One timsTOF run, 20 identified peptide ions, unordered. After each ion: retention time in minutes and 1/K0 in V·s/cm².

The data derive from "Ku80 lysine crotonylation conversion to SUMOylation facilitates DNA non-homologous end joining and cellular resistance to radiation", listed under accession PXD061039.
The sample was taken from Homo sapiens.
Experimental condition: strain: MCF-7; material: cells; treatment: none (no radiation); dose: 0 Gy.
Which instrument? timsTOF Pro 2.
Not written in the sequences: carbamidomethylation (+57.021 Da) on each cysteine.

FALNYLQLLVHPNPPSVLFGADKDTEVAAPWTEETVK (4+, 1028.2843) RT 83.3 min; 1/K0 = 1.021
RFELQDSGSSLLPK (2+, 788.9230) RT 37.8 min; 1/K0 = 1.061
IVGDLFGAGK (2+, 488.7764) RT 34.6 min; 1/K0 = 0.822
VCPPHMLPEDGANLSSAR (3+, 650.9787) RT 30.0 min; 1/K0 = 0.886
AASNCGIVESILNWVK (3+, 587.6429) RT 82.7 min; 1/K0 = 0.884
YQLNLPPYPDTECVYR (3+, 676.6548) RT 56.0 min; 1/K0 = 0.872
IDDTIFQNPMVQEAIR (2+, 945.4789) RT 69.2 min; 1/K0 = 1.143
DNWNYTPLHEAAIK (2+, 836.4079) RT 37.1 min; 1/K0 = 1.083
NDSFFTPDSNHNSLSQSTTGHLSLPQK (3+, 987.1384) RT 39.7 min; 1/K0 = 1.076
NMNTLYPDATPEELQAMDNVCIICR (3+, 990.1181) RT 73.6 min; 1/K0 = 1.038
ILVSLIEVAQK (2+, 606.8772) RT 54.4 min; 1/K0 = 0.932
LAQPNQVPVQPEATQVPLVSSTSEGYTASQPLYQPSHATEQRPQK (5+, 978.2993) RT 49.8 min; 1/K0 = 1.165
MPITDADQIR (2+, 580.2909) RT 23.0 min; 1/K0 = 0.905
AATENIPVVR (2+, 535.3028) RT 18.6 min; 1/K0 = 0.845
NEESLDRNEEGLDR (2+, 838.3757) RT 9.0 min; 1/K0 = 1.059
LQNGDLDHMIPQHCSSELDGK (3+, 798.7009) RT 29.2 min; 1/K0 = 0.976
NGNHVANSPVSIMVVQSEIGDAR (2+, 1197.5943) RT 48.2 min; 1/K0 = 1.283
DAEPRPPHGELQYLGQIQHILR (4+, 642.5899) RT 52.8 min; 1/K0 = 0.917
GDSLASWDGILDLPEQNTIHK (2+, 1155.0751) RT 69.4 min; 1/K0 = 1.307
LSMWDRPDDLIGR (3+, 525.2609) RT 47.2 min; 1/K0 = 0.815